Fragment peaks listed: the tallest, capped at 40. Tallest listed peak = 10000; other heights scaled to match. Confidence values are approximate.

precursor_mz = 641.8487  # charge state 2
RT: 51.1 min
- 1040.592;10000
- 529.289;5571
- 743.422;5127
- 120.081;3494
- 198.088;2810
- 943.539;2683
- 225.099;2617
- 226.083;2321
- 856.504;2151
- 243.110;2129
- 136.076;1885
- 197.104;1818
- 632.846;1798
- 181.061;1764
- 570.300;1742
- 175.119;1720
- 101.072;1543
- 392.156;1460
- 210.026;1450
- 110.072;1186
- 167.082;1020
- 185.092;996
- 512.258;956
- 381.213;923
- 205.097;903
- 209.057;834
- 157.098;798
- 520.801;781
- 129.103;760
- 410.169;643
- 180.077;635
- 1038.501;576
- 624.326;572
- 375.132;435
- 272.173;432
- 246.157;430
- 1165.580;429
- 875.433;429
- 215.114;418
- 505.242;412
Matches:
* QNPSLTLPWAR | 99%
Calculated mass: 1281.6830 Da; Mass error: -0.1 ppm; Matched intensity: 64%; Bonds covered: 7 of 10
Peak annotations: a1 at 101.072 | int. PS-CO at 157.098 | int. PS-H2O at 167.082 | y1 at 175.119 | int. PS at 185.092 | a2 at 215.114 | b2-H2O at 225.099 | b2-NH3 at 226.083 | b2 at 243.110 | y2 at 246.157 | b4-NH3 at 410.169 | y4-NH3 at 512.258 | y9²⁺ at 520.801 | y4 at 529.289 | prec-H2O²⁺ at 632.846 | y6 at 743.422 | y7 at 856.504 | y8 at 943.539 | y9 at 1040.592

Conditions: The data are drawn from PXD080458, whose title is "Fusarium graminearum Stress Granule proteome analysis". Taxon: Fusarium graminearum. Recorded for this sample: extract: stress granule-enriched fraction. enzyme=trypsin. Tandem mass spectra were obtained on Q Exactive.